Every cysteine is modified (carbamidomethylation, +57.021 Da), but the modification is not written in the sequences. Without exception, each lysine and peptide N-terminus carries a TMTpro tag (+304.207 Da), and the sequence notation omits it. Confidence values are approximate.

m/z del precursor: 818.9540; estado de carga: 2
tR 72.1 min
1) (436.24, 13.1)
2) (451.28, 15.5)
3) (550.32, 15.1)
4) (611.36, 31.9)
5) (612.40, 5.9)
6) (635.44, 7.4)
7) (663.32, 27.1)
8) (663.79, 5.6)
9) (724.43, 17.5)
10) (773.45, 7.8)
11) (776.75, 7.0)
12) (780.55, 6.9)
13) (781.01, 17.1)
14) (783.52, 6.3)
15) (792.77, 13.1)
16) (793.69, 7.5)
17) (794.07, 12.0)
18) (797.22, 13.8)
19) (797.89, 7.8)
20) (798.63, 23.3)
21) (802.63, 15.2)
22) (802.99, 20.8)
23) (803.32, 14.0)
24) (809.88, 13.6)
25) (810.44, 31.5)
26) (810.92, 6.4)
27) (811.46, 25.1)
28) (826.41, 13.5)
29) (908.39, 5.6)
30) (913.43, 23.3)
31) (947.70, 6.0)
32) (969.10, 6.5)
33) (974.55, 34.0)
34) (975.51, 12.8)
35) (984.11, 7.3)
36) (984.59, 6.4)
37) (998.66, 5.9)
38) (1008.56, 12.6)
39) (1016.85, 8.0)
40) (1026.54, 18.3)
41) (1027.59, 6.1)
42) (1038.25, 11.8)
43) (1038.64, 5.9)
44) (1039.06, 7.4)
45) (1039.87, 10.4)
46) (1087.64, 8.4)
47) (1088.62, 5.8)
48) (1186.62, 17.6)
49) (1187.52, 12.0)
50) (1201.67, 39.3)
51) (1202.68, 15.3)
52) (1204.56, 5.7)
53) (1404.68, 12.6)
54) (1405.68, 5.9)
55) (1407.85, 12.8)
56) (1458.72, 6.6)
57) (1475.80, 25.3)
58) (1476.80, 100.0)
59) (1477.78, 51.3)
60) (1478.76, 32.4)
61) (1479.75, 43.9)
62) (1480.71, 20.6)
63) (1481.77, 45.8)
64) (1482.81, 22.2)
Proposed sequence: MNLYSLCK - 99%
Mods: only the fixed ones
Monoisotopic mass: 1635.8974 Da
Precursor error: -2.4 ppm
Intensity explained: 37%
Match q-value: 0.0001
Source protein: Serine/threonine-protein kinase Nek7 (NEK7, Q8TDX7)
Protein positions: 241-248
Protein's organism: Homo sapiens
Residues the ladder does not order: none
Annotation: y1 at 451.28, y2 at 611.36, y3 at 724.43, y4 at 811.46, y5 at 974.55, y6 at 1087.64, y7 at 1201.67, b1 at 436.24, b2 at 550.32, b3 at 663.32, b4 at 826.41, b5 at 913.43, b6 at 1026.54, b7 at 1186.62, b6-H2O at 1008.56, a3 at 635.44, a6 at 998.66, parent-H2O^2+ at 809.88, y2 isotope at 612.40, y5 isotope at 975.51, b6 isotope at 1027.59, y6 isotope at 1088.62, b7 isotope at 1187.52, y7 isotope at 1202.68

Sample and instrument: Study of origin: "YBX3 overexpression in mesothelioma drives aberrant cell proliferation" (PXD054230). Source species: Homo sapiens. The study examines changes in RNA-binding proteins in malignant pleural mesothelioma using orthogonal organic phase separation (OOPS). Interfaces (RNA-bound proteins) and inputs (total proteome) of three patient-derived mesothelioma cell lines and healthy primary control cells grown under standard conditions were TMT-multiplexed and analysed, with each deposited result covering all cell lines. OOPS (AGPC phase partition) interfaces and inputs solubilised in RapiGest, reduced, alkylated, trypsin digested, TMTpro labelled, high-pH reverse-phase fractionated; nano-LC C18 on Orbitrap Eclipse, DDA with TMT MS2/MS3. Sample conditions: material: cultured cells; mixed conditions: mesothelioma patient-derived cell lines 7T, 8T, 13T and healthy primary control cells. The digestion used trypsin. Tandem mass spectra were obtained by CID. Low-resolution MS/MS; allow 0.5 m/z on fragment masses.